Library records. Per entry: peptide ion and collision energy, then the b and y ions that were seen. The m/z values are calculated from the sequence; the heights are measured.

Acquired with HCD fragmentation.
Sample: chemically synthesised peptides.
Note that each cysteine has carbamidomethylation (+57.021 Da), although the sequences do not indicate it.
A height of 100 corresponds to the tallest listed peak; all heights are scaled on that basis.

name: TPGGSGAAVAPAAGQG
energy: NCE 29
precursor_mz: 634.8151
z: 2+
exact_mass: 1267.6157
peak_list:
  204.098: 26  # y2
  261.119: 19  # y3
  313.151: 3  # b4
  332.156: 14  # y4
  400.183: 2  # b5
  403.194: 2  # y5
  457.204: 1  # b6
  500.246: 80  # y6
  528.241: 8  # b7
  571.283: 34  # y7
  599.278: 22  # b8
  670.352: 10  # y8
  698.347: 52  # b9
  741.389: 5  # y9
  769.384: 100  # b10
  866.437: 3  # b11
  937.474: 22  # b12
  1008.511: 16  # b13
  1065.532: 9  # b14

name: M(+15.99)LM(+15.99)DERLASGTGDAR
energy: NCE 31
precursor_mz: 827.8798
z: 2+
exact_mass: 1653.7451
peak_list:
  175.119: 8  # y1
  246.156: 100  # y2
  261.127: 1  # b2
  361.183: 1  # y3
  408.162: 1  # b3
  418.204: 2  # y4
  502.268: 5  # y10²⁺
  523.189: 1  # b4
  566.789: 33  # y11²⁺
  576.274: 2  # y6
  624.302: 1  # y12²⁺
  663.306: 4  # y7
  734.343: 4  # y8
  754.362: 2  # y14²⁺
  847.427: 3  # y9
  1409.604: 7  # b13

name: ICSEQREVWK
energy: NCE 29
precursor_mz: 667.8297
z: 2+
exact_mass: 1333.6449
peak_list:
  147.113: 54  # y1
  274.122: 40  # b2
  333.192: 70  # y2
  452.203: 15  # b7²⁺
  501.737: 10  # b8²⁺
  531.272: 14  # y8²⁺
  611.288: 95  # y9²⁺
  845.463: 11  # y6
  903.399: 30  # b7
  1002.467: 100  # b8
  1061.537: 98  # y8
  1188.547: 56  # b9
  1221.568: 13  # y9

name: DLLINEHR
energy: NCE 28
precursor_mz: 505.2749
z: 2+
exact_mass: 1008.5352
peak_list:
  175.119: 9  # y1
  229.118: 79  # b2
  278.135: 2  # y4²⁺
  312.178: 16  # y2
  334.677: 13  # y5²⁺
  342.202: 46  # b3
  391.219: 58  # y6²⁺
  441.220: 9  # y3
  447.761: 9  # y7²⁺
  455.286: 4  # b4
  555.263: 89  # y4
  569.329: 1  # b5
  668.347: 100  # y5
  698.372: 1  # b6
  781.432: 58  # y6
  835.431: 2  # b7

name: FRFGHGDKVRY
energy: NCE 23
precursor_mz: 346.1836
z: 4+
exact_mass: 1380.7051
peak_list:
  182.081: 7  # y1
  219.129: 11  # y3²⁺
  226.126: 3  # b3²⁺
  283.176: 28  # y4²⁺
  292.156: 36  # y7³⁺
  304.177: 18  # b2
  311.163: 8  # y8³⁺
  315.828: 7  # b8³⁺
  323.166: 27  # b5²⁺
  338.182: 74  # y2
  340.690: 8  # y5²⁺
  348.851: 10  # b9³⁺
  351.677: 13  # b6²⁺
  360.186: 17  # y9³⁺
  369.201: 100  # y6²⁺
  400.884: 24  # b10³⁺
  409.191: 89  # b7²⁺
  412.220: 29  # y10³⁺
  437.251: 46  # y3
  437.730: 52  # y7²⁺
  466.241: 8  # y8²⁺
  473.238: 30  # b8²⁺
  508.267: 28  # b4
  539.775: 6  # y9²⁺
  565.346: 6  # y4
  645.326: 5  # b5
  737.394: 5  # y6
  817.374: 7  # b7